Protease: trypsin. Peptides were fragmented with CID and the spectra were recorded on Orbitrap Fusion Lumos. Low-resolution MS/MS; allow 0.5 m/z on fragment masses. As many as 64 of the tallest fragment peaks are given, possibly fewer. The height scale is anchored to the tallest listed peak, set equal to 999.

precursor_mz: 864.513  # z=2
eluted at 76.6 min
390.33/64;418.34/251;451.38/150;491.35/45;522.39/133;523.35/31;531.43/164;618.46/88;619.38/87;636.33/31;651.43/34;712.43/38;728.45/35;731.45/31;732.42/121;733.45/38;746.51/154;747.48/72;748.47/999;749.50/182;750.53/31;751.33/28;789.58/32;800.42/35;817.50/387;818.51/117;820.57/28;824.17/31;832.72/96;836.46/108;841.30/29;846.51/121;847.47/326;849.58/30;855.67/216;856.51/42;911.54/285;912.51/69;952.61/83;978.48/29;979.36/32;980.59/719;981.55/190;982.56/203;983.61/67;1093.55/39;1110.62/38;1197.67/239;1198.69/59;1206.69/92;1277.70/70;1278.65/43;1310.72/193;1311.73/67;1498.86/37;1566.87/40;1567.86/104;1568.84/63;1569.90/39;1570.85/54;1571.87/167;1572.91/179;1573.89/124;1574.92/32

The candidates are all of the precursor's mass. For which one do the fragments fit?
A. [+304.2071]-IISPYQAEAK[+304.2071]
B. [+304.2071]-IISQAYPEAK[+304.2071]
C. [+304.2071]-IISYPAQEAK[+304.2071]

Best fit: B
The b and y ion matches total 11 for A, 18 for B and 11 for C.

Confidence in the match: 0.99
Marked peaks: y4 748.47; b6 980.59; b5 817.50; y5 911.54; b1 418.34; y8 1197.67; precursor-H2O++ 855.67; y6 982.56; y9 1310.72; b6 13C 981.55; y4 13C 749.50; b2 531.43; b4 746.51; y1 451.38; y2 522.39; b5 13C 818.51; b8 1206.69; b3 618.46; a6 952.61; b4 13C 747.48; b9 1277.70; y5 13C 912.51; y9 13C 1311.73; y6 13C 983.61; a1 390.33; y8 13C 1198.69; b9 13C 1278.65; y7-NH3 1093.55; y7 1110.62; b4-H2O 728.45; b5-NH3 800.42; y3 651.43; a5 789.58; y4-NH3 731.45; y2 13C 523.35